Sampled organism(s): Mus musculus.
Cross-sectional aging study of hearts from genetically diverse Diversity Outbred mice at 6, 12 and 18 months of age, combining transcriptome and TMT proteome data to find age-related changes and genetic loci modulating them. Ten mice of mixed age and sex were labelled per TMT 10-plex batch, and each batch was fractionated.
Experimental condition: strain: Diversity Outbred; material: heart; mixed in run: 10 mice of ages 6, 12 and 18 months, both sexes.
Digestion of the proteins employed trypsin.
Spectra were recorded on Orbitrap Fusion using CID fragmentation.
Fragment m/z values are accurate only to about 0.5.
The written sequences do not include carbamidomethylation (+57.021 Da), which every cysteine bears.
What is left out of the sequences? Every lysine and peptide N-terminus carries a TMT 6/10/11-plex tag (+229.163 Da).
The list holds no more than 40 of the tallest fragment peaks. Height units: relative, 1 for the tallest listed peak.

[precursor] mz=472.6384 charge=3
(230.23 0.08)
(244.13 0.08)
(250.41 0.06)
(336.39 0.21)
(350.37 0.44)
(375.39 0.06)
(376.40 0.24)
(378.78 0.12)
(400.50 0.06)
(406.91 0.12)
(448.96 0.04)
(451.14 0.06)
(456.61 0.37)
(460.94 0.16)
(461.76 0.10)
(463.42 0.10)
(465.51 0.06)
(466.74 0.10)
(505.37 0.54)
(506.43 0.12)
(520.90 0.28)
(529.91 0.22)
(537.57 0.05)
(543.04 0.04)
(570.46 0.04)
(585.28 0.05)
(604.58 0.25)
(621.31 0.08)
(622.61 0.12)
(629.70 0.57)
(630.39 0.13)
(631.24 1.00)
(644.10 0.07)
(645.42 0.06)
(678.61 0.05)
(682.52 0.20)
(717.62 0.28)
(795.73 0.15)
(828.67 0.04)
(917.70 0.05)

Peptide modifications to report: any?
Modifications to report: none.

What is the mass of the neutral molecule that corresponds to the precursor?
The neutral mass is 1414.893 Da, from (m/z − 1.00728) × 3.

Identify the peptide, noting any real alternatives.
{"LRAELVEK": "99%"}

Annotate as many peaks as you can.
{"b2++": 250.41, "b4++": 350.37, "y1": 376.40, "b5++": 406.91, "b6++": 456.61, "precursor-H2O+++": 466.74, "y2": 505.37, "y2 M+1": 506.43, "b7++": 520.90, "y7++": 537.57, "b3": 570.46, "y3": 604.58, "b4-NH3": 682.52, "y4": 717.62, "y5-H2O": 828.67, "y6": 917.70}

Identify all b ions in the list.
b2, b3, b4, b5, b6 and b7.

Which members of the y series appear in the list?
y1, y2, y3, y4, y6 and y7.

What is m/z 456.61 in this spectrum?
m/z 456.61 is assigned as b6++, that is, the first 6 residues (LRAELV), charge 2+.

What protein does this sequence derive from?
Pre-mRNA-splicing factor ISY1 homolog (Isy1, Q69ZQ2), residues 181 to 188 (shared; other genes: 1).